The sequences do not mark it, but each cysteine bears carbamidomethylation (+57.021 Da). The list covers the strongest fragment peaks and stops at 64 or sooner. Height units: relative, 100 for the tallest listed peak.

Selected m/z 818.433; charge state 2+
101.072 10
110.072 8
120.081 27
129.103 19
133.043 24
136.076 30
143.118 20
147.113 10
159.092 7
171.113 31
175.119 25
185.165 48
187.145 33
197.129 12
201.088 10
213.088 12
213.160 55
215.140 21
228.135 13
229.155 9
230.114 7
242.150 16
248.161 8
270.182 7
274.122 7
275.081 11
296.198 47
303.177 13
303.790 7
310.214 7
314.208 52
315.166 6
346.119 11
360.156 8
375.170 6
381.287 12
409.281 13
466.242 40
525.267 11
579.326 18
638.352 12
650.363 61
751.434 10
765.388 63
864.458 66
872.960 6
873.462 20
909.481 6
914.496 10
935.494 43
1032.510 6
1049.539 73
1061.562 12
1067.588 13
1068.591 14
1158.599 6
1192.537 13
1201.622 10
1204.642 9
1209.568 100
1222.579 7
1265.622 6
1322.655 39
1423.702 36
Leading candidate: VLTLCNAVDAIYQR 0.99
Mods: only the fixed ones
Calculated mass: 1634.8450 Da
Intensity explained: 75%
Bond coverage: 12 of 13
Neutral mass: 1634.851 Da
Residues the ladder does not order: V1-L2
Peak identities: immonium Q (101.072) | immonium C(cam) (133.043) | immonium Y (136.076) | AV-CO internal (143.118) | AV internal (171.113) | y1 (175.119) | a2 (185.165) | LT-CO internal (187.145) | LT-H2O internal (197.129) | b2 (213.160) | LT internal (215.140) | LC internal (274.122) | CN internal (275.081) | b3-H2O (296.198) | y2 (303.177) | b3 (314.208) | CNA internal (346.119) | TLC internal (375.170) | b4-H2O (409.281) | y3 (466.242) | y4 (579.326) | y5 (650.363) | y6 (765.388) | y7 (864.458) | y8 (935.494) | y9-NH3 (1032.510) | y9 (1049.539) | y10-NH3 (1192.537) | y10 (1209.568) | y11 (1322.655) | y12 (1423.702)

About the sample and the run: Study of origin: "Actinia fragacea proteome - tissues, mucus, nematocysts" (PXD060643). Source species: Actinia fragacea. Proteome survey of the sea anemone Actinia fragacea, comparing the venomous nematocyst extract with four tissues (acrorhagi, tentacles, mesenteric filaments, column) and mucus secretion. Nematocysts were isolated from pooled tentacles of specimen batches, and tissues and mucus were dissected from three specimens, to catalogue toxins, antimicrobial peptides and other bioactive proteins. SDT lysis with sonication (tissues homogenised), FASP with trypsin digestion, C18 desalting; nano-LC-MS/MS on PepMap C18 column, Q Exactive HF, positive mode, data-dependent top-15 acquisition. Sample details: extract: SDT buffer protein extract, trypsin digest. Digestion: trypsin. MS instrument: Q Exactive HF | fragmentation: HCD.